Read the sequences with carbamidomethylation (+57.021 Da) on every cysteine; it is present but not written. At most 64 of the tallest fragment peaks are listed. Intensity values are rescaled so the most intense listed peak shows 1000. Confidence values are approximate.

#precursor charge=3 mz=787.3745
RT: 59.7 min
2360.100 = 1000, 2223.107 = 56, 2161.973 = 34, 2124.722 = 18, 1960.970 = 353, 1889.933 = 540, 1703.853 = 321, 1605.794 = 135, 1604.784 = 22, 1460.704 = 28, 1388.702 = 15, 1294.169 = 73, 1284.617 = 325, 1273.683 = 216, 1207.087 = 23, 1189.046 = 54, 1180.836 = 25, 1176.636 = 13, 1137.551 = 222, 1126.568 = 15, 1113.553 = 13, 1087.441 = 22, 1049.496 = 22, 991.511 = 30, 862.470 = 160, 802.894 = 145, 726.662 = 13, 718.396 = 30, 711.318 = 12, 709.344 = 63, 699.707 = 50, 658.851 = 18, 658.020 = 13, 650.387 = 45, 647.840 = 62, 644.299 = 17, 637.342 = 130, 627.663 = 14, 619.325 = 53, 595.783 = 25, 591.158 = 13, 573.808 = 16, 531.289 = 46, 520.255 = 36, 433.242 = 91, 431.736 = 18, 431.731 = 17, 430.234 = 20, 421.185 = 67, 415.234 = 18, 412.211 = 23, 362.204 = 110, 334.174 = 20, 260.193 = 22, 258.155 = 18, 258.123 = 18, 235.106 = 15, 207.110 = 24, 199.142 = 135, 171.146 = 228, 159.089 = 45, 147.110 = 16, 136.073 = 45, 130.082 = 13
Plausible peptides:
  VVYAWVSEDPGKEPDYQVIK + a calcium ion in place of two protons (+37.947 Da) (site open)	strong, 90%
Protein: Peroxiredoxin (CPM_0883, A0A1N5UCL2) | Protein's organism: Cuniculiplasma divulgatum
Fragment assignments: 147.110 -> y1+ +K, 260.193 -> y2+ +I, 650.387 -> y5+ +YQV, 862.470 -> y7+ +PD, 431.736 -> y7++, 991.511 -> y8+ +E, 1176.636 -> y10+ +GK, 1273.683 -> y11+ +P, 637.342 -> y11++, 1388.702 -> y12+ +D, 2161.973 -> y18+, 199.142 -> b2+ +VV, 362.204 -> b3+ +Y, 433.242 -> b4+ +A, 619.325 -> b5+ +W, 718.396 -> b6+ +V, 1087.441 -> b9+ +SE[Cation:Ca]D, 415.234 -> b4-H2O+, 171.146 -> a2+, 2360.100 -> precursor+, 334.174 -> int VYA, 421.185 -> int YAW, 520.255 -> int VYAW, 136.073 -> imm Y

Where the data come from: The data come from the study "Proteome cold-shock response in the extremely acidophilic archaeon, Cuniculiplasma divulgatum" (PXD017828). This one is from Cuniculiplasma divulgatum. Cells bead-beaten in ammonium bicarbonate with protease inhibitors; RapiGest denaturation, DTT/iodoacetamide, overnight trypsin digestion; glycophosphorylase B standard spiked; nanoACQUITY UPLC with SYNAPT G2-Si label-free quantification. Sample conditions: strain: S5 (JCM 30642T); material: cells; medium: modified DSMZ medium 88. Protease used: trypsin.